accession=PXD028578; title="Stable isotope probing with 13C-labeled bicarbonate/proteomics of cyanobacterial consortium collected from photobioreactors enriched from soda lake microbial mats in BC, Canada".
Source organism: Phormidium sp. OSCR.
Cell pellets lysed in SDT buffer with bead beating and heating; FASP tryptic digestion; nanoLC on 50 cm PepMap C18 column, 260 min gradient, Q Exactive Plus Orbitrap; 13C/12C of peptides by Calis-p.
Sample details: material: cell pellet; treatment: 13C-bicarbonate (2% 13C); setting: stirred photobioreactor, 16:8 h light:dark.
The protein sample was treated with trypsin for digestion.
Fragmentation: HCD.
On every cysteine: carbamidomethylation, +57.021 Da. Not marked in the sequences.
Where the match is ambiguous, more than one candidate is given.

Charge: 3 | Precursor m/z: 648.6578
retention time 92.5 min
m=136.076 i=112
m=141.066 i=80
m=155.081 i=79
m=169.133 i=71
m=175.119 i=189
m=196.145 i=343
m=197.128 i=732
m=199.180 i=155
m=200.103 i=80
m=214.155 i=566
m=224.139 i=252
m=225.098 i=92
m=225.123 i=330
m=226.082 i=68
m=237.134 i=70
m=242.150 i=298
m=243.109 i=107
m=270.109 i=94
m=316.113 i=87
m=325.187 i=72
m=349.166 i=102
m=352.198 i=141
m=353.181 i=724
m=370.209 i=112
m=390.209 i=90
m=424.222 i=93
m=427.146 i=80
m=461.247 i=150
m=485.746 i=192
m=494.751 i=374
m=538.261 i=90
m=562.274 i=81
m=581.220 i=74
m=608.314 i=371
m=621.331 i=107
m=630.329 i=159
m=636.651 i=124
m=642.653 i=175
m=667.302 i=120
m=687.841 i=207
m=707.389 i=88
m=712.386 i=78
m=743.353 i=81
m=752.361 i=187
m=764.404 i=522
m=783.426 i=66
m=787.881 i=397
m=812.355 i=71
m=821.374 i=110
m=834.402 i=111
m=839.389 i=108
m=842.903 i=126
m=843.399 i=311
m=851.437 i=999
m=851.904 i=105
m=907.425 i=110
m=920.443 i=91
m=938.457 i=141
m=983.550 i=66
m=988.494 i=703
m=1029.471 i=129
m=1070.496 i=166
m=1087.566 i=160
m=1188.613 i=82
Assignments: 175.119 is y1 | 390.209 is y3 | 461.247 is y4 | 608.314 is y5 | 707.389 is y6 | 764.404 is y7 | 851.437 is y8 | 988.494 is y9 | 494.751 is y9(2+) | 1087.566 is y10 | 1188.613 is y11 | 630.329 is y12(2+) | 687.841 is y13(2+) | 752.361 is y14(2+) | 787.881 is y15(2+) | 851.904 is y16(2+) | 242.150 is b2 | 370.209 is b3 | 834.402 is y8-NH3 | 485.746 is y9-H2O(2+) | 743.353 is y14-H2O(2+) | 842.903 is y16-H2O(2+) | 843.399 is y16-NH3(2+) | 224.139 is b2-H2O | 225.123 is b2-NH3 | 352.198 is b3-H2O | 353.181 is b3-NH3 | 424.222 is b4-NH3 | 667.302 is b6-H2O | 839.389 is b8-H2O | 938.457 is b9-H2O | 538.261 is b10-H2O(2+) | 214.155 is a2 | 642.653 is prec-H2O(3+) | 200.103 is internal QA | 225.098 is internal HS | 237.134 is internal VH | 316.113 is internal AED
Call: QLQAEDATVHSGVFATNR (99%)
Modified residues: none | Error: +1.0 ppm | Intensity explained: 73% | Bonds covered: 15 of 17 | Precursor neutral mass: 1942.952 Da | Stretches of unproven order: Q1-L2, T16-N17